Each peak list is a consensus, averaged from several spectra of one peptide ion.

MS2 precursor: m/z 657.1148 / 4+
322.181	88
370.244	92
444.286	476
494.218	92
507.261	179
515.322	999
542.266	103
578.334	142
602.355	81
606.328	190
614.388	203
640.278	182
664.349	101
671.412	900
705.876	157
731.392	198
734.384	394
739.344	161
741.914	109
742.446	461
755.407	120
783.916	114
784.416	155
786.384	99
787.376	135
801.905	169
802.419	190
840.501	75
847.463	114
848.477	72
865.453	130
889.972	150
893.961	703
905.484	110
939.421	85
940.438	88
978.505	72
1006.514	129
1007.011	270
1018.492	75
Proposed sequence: ALHGQVGALGQQLHVGYGPAGVAGVLR
Conf.: 99%
Theoretical neutral mass: 2624.4299 Da
What each peak is: 444.29 is y4, 515.32 is y5, 614.39 is y6, 671.41 is y7, 742.45 is y8, 889.97 is y18²⁺, 322.18 is b3, 507.26 is b5, 606.33 is b6, 734.38 is b8, 847.46 is b9, 705.88 is b14²⁺, 755.41 is b15²⁺, 783.92 is b16²⁺, 865.45 is b17²⁺, 893.96 is b18²⁺, 1006.51 is b21²⁺, 370.24 is y3-NH3, 578.33 is a6, 784.42 is b16²⁺ M+1, 848.48 is b9 M+1, 1007.01 is b21²⁺ M+1

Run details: The analysed material came from Zea mays. For these spectra the fragmentation method was CID.